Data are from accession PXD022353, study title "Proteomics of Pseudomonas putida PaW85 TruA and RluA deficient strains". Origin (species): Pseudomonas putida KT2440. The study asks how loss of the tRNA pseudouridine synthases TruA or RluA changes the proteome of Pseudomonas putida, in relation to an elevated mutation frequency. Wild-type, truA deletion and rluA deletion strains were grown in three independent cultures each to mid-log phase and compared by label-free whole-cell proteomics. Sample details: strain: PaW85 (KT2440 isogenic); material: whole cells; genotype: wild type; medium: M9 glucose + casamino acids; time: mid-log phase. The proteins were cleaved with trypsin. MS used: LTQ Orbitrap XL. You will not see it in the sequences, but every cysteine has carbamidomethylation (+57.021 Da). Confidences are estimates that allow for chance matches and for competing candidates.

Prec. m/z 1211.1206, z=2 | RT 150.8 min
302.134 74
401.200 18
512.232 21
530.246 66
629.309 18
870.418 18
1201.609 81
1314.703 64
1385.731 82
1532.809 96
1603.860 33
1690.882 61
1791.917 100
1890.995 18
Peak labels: 1201.61 [y10]; 1314.70 [y11 +L]; 1385.73 [y12 +A]; 1532.81 [y13 +F]; 1603.86 [y14 +A]; 1690.88 [y15 +S]; 1791.92 [y16 +T]; 1891.00 [y17 +V]; 302.13 [b3 +SVD]; 401.20 [b4 +V]; 530.25 [b5 +E]; 629.31 [b6 +V]; 512.23 [b5-H2O]; 870.42 [b9-H2O]
Interpretation: SVDVEVTSAFALNQEQQDKLAK via the M+1 peak
Est. probability: 90%
Modifications: none | Formula: C104H170N28O38 | Bonds covered: 10 of 21 | Stretches of unproven order: S1-D3, N13-K22